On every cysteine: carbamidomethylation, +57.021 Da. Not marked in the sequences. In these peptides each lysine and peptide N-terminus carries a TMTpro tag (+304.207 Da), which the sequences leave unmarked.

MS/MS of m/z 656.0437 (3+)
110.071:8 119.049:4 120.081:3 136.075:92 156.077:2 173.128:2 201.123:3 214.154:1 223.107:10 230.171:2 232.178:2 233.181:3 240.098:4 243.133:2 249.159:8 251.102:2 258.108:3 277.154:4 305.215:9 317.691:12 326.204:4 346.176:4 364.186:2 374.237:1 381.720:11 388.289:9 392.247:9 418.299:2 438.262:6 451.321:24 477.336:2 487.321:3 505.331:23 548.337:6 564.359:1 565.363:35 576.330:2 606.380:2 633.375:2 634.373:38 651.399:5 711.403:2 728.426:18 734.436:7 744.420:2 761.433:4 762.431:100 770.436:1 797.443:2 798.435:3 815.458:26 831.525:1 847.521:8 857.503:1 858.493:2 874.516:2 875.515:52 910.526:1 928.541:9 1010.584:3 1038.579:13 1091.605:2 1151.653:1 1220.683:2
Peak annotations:
y1: 451.321
y2: 565.363
y3: 728.426
y4: 815.458
y5: 928.541
y6: 1091.605
b1: 392.247
b2: 505.331
b3: 634.373
b4: 762.431
b5: 875.515
b6: 1038.579
b7: 1151.653
y2-NH3: 548.337
y3-NH3: 711.403
y4-H2O: 797.443
y4-NH3: 798.435
y5-H2O: 910.526
b2-H2O: 487.321
b4-H2O: 744.420
b5-H2O: 857.503
b5-NH3: 858.493
b8-H2O: 1220.683
a2: 477.336
a3: 606.380
a4: 734.436
a5: 847.521
a6: 1010.584
internal LS-CO: 173.128
internal LS: 201.123
internal SY-CO: 223.107
internal EQ-H2O: 240.098
internal LE: 243.133
internal LY-CO: 249.159
internal SY: 251.102
internal EQ: 258.108
internal LY: 277.154
internal YLS-H2O: 346.176
internal YLS: 364.186
imm Y: 136.075
whole tag: 305.215
Match: SLEQLYLSYNK, secure
Formula: C78[13C]14H146N16[15N]4O26 | Monoisotopic mass: 1965.1068 Da | Explained intensity: 86% | Bonds covered: 10 of 10 | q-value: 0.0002 | Source protein: Volume-regulated anion channel subunit LRRC8E (LRRC8E, Q6NSJ5) | Residues: 654-664 | Neutral mass: 1965.109 Da | Residues the ladder does not order: none

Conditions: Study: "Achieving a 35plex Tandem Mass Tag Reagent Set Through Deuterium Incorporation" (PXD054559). Species of origin: Homo sapiens. Experimental condition: material: cells. Digested with trypsin. Peptides were fragmented with HCD.